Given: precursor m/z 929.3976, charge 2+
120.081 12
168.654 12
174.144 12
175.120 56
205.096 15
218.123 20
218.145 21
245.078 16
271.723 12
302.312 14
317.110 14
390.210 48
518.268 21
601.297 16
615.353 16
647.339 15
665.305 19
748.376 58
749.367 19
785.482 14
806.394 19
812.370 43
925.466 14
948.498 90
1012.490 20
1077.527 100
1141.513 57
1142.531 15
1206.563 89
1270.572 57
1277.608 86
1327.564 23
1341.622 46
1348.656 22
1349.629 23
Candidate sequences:
1. GGSDEAAEESLFM(ox)QSQR	near certain, 99%
Mods: oxidation on M13
Calculated monoisotopic mass: 1856.7847 Da
Bond coverage: 10 of 16
Precursor neutral mass: 1856.781 Da
Order taken from the database: G1-D4, E5-A6, S15-Q16
Fragment annotation:
175.12 → y1
390.21 → y3
518.27 → y4
665.31 → y5
812.37 → y6
925.47 → y7
1012.49 → y8
1270.57 → y10
1341.62 → y11
317.11 → b4
748.38 → y6-CH4SO
948.50 → y8-CH4SO
1277.61 → y11-CH4SO
1348.66 → y12-CH4SO
120.08 → imm F

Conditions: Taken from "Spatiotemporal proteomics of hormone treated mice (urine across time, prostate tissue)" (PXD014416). The biological material was derived from Mus musculus. The sample was digested using trypsin. The instrument in this experiment was Q Exactive; ions were fragmented by HCD.